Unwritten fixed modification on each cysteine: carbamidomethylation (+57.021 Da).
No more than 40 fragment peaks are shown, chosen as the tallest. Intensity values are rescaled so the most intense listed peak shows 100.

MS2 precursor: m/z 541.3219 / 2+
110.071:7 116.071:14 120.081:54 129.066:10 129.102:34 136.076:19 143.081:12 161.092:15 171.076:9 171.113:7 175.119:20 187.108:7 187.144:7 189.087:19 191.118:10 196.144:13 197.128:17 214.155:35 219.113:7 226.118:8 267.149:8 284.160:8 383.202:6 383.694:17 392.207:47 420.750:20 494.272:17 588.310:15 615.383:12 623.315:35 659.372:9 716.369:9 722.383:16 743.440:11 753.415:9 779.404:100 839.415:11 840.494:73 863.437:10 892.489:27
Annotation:
175.119,y1
615.383,y5
743.440,y6
840.494,y7
420.750,y7^2
214.155,a2
Proposed sequence: QIPQEVLVR
Estimated probability: 99%
Alternative assignments: none in contention
Mods: none; Elemental formula: C48H84N14O14; Calculated mass: 1080.6291 Da; Mass error: +0.1 ppm; Intensity explained: 22%; Backbone bonds with an ion: 4 of 8; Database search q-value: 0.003; Protein: Rod cGMP-specific 3',5'-cyclic phosphodiesterase subunit beta (PDE6B, P23439); Protein positions: 534-542; Measured neutral mass: 1080.629 Da; Specificity: one end was not made by the enzyme; Order taken from the database: Q1-I2, E5-V8

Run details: The origin of the sample is Bos taurus. Recorded for this sample: material: rod outer segment membranes. Digestion was done with trypsin. MS/MS on Orbitrap Exploris 480, fragmentation by HCD.